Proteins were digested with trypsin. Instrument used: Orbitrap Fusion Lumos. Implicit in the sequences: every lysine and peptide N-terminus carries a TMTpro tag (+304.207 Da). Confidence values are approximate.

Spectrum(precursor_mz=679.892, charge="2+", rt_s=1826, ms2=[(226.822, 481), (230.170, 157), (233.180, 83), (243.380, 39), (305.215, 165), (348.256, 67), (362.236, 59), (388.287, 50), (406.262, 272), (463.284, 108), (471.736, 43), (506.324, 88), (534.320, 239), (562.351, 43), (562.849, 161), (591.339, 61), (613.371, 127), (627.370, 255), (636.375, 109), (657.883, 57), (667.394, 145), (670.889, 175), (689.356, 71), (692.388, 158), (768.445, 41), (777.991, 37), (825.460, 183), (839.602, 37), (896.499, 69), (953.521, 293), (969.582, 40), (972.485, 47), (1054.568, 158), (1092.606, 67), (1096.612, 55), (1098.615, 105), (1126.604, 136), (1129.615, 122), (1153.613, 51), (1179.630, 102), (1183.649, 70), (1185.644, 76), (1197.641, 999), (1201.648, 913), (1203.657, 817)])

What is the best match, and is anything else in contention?
- TGAGTKES (near certain, 99%)

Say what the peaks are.
mz,ion
667.394,y3 +KES
768.445,y4 +T
825.460,y5 +G
896.499,y6 +A
953.521,y7 +G
406.262,b1 +T
463.284,b2 +G
534.320,b3 +A
591.339,b4 +G
692.388,b5 +T
562.849,b6^2+ +K
627.370,b7^2+ +E
506.324,a3
670.889,parent-H2O^2+
305.215,whole tag

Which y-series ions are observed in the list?
y3, y4, y5, y6 and y7.